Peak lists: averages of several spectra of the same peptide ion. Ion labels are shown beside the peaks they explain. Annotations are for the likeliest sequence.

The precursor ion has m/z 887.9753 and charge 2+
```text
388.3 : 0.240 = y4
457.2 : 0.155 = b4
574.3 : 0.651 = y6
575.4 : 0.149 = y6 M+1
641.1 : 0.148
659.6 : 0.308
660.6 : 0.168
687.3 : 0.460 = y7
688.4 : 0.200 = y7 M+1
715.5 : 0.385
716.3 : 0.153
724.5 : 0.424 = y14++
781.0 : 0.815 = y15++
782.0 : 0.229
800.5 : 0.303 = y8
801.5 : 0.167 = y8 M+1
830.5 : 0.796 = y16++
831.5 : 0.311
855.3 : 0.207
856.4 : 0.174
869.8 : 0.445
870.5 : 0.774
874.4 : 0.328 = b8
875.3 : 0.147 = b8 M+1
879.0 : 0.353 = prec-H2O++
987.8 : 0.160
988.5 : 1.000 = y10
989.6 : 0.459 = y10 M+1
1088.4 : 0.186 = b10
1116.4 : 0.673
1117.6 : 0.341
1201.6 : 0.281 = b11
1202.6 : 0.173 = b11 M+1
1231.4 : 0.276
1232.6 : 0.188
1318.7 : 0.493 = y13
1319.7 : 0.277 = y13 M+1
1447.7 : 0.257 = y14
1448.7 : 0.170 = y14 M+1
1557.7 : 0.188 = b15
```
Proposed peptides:
* DVIESDKSTLLGEAVAK - confident
Modified residues: none | Elemental formula: C76H131N19O29 | Monoisotopic mass: 1773.9360 Da | Explained intensity: 64% | Bond coverage: 11 of 16 | Protein match: Mannose-6-phosphate isomerase (manA, P00946) | Position in protein: 60-76 | Stretches of unproven order: S5-K7, G12-E13, A14-V15, A16-K17

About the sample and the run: The sample under study is from Escherichia coli. MS/MS fragmentation: CID. Fragment m/z values are accurate only to about 0.5.